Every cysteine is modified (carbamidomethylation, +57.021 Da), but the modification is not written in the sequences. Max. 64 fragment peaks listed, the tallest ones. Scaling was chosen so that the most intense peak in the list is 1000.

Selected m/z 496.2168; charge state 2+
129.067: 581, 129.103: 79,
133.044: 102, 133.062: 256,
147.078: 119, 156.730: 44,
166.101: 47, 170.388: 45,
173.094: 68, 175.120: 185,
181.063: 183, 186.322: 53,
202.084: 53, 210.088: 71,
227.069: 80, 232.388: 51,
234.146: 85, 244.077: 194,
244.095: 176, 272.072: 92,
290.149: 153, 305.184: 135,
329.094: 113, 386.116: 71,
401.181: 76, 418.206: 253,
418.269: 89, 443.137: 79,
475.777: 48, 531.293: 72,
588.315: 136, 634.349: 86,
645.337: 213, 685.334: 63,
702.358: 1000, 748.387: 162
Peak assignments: 175.12: y1+, 290.15: y2+, 418.21: y3+, 531.29: y4+, 588.32: y5+, 645.34: y6+, 702.36: y7+, 401.18: y3-NH3+, 685.33: y7-NH3+, 272.07: b2-H2O+, 329.09: b3-H2O+, 386.12: b4-H2O+, 443.14: b5-H2O+, 244.10: int. QD, 133.04: Imm-C(cam)
Candidate: ECGGGLQDR, probability 0.99
Mods: only the fixed ones | Intensity explained: 52% | Bonds covered: 7 of 8 | Protein match: Hemolin (LOC113507179, A0A7E5WY89) | Measured neutral mass: 990.419 Da | Residues the ladder does not order: E1-C2

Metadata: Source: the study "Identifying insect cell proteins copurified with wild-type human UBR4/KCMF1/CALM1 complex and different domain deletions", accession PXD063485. In terms of species, the sample is from Trichoplusia ni. Sample conditions: strain: High Five cells; material: purified recombinant human UBR4/KCMF1/CALM1 complex with copurified insect proteins; extract: HisTrap affinity and size-exclusion purification. Proteins were cut into peptides with trypsin. Which instrument and fragmentation? Orbitrap Exploris 480 and HCD.